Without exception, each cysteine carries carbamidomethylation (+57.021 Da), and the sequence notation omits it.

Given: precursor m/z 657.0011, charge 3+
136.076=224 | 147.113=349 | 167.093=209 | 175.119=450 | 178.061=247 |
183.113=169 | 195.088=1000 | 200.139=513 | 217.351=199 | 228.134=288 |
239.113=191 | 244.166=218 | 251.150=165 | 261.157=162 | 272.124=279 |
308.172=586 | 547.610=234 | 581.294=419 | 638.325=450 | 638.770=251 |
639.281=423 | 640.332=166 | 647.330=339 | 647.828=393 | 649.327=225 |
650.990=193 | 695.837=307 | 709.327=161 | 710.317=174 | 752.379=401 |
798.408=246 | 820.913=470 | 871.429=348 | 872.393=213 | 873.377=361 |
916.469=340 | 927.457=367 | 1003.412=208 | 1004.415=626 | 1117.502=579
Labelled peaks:
136.08 imm. Y
147.11 y1
200.14 a2
228.13 b2
261.16 y3
547.61 y14+++
581.29 y15+++
638.33 y11++
649.33 y6
695.84 y12++
752.38 y13++
820.91 y14++
871.43 y15++
Sequences that fit:
- NLTHIDDQNLRPYQGGK (confidence 99%)
Molecular formula: C84H133N27O28
Calculated mass: 1967.9813 Da
Bond coverage: 8 of 16
Observed mass: 1967.981 Da

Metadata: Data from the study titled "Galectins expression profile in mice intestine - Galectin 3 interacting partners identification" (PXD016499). The sample was obtained from Mus musculus. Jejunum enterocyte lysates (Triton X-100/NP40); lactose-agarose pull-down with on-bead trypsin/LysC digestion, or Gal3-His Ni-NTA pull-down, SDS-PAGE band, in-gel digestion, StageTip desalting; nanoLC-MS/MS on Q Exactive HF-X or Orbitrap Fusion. Enzyme: trypsin. Method used for fragmentation: HCD.